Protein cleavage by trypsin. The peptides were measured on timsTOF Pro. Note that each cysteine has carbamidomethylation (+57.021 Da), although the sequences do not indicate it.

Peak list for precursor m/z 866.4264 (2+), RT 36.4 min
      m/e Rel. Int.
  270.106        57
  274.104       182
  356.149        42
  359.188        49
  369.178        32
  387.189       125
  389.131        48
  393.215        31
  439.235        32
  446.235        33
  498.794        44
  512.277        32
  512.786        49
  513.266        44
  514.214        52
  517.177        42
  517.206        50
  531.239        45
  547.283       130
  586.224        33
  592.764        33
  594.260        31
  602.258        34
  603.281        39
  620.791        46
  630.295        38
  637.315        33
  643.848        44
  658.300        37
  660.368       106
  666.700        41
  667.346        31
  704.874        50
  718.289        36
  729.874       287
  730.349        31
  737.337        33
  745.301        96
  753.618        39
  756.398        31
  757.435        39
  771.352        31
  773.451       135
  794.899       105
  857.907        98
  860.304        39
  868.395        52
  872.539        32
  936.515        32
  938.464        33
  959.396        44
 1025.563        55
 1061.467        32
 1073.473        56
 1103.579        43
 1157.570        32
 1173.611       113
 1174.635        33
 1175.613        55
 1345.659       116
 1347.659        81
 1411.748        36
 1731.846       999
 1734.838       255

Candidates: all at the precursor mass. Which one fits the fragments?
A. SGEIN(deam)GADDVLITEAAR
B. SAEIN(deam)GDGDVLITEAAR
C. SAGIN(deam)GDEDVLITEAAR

The answer is A. Ion types: b and y; matched: 11 for A, 6 for B and 6 for C.

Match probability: 95%
Peak assignments: {"y4": 446.235, "y5 +T": 547.283, "y6 +I": 660.368, "y7 +L": 773.451, "y11": 1173.611, "y13 +N(deam)G": 1345.659, "y14++ +I": 729.874, "b3 +SGE": 274.104, "b4 +I": 387.189, "b8": 745.301, "b10 +DV": 959.396, "b4-H2O": 369.178, "precursor-NH3++": 857.907, "precursor": 1731.846}